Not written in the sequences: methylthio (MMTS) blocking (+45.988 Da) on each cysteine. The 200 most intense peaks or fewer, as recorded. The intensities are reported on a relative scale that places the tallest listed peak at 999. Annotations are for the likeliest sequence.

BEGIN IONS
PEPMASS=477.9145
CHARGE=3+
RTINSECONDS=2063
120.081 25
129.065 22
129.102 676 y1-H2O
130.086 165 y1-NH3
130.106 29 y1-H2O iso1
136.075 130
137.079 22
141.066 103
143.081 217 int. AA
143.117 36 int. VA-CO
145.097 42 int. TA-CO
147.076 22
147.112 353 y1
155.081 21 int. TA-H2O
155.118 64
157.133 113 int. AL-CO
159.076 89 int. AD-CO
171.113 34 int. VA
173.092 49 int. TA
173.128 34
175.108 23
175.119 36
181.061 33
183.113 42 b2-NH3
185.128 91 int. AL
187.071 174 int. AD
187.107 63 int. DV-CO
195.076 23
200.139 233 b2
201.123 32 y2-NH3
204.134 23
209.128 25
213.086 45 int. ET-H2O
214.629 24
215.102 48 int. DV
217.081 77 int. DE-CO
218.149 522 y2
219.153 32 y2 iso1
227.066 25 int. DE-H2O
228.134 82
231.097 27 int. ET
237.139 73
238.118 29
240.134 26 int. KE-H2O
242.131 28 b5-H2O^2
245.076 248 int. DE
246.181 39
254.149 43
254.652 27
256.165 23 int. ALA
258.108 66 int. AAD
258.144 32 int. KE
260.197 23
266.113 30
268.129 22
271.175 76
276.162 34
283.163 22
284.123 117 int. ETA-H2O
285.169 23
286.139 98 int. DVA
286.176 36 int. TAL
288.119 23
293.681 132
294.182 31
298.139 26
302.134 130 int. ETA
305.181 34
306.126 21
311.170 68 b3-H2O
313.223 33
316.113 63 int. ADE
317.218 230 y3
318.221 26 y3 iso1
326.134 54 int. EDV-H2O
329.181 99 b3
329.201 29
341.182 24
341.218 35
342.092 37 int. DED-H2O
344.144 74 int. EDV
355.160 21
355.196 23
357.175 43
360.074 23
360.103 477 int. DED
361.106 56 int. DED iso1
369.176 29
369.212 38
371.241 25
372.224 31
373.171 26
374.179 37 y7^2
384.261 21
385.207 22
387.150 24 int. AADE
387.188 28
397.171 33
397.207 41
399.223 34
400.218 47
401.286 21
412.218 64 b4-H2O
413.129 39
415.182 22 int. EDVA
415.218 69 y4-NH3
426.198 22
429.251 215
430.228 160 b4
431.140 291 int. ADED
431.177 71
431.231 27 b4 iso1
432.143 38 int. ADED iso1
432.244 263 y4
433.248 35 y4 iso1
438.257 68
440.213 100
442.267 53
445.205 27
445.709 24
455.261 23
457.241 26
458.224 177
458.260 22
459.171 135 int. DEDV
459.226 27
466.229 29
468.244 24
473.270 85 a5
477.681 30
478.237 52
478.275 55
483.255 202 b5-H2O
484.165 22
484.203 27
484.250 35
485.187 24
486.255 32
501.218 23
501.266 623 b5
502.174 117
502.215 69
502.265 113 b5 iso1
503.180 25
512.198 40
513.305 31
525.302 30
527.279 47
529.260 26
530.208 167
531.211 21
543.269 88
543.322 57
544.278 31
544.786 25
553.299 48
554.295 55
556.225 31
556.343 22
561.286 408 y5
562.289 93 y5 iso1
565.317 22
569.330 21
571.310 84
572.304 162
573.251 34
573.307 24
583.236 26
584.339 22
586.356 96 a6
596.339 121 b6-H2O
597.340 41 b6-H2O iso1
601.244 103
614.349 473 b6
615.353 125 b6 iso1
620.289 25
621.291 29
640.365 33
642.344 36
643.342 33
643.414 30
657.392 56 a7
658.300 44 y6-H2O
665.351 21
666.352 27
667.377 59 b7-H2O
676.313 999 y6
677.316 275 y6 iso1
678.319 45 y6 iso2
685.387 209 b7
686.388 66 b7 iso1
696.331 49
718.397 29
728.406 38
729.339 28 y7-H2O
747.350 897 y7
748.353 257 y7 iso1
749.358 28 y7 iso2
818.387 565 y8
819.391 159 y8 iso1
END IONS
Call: AKETALAADEDVAK, 99%
Modifications: none
Elemental formula: C60H102N16O24
Bonds covered: 12 of 13

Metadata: The sample is from Marchantia polymorpha. Enzyme used for proteolysis: trypsin. Recorded with HCD fragmentation (instrument: Orbitrap Exploris 480).